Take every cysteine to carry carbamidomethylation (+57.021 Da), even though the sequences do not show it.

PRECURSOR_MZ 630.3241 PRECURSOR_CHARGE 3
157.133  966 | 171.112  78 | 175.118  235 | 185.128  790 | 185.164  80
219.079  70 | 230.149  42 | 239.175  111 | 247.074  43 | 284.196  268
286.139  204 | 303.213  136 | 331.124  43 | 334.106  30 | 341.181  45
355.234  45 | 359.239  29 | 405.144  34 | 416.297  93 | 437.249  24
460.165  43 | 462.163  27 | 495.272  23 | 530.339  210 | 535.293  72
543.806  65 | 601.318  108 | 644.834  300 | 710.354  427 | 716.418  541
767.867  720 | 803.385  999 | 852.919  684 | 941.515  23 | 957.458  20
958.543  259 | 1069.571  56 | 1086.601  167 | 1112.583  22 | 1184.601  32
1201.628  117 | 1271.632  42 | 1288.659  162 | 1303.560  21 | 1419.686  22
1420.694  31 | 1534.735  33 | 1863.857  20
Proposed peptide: ALVADMSDQEIWNLKR
How sure: 0.99
Competing matches: -
Formula: C82H133N23O26S; Precursor mass error: -0.4 ppm; Bond coverage: 13 of 15; From protein: Pyruvate dehydrogenase E1 component (aceE, A0R0B0); Residues: 376-391; Residues whose order the peaks leave open: A1-L2, E10-I11
Peaks accounted for: 157.133: a2, 171.112: int VA, 175.118: y1, 185.128: b2, 219.079: int MS, 247.074: int DM, 284.196: b3, 286.139: int VAD, 303.213: y2, 331.124: int SDQ, 334.106: int DMS, 355.234: b4, 405.144: int ADMS, 416.297: y3, 460.165: int SDQE, 462.163: int MSDQ, 530.339: y4, 535.293: y8-NH3^2+, 543.806: y8^2+, 601.318: y9^2+, 644.834: y10^2+, 710.354: y11^2+, 716.418: y5, 767.867: y12^2+, 803.385: y13^2+, 852.919: y14^2+, 941.515: y7-NH3, 958.543: y7, 1069.571: y8-NH3, 1086.601: y8, 1184.601: y9-NH3, 1201.628: y9, 1271.632: y10-NH3, 1288.659: y10, 1534.735: y12

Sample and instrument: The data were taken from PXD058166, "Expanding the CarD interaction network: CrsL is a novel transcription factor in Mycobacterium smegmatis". Sample source (organism): Mycolicibacterium smegmatis. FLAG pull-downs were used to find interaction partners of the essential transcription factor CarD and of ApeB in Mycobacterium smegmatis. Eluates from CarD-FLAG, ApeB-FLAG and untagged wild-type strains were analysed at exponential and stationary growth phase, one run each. Proteins were proteolysed with trypsin. Acquisition: HCD on Orbitrap Fusion Lumos.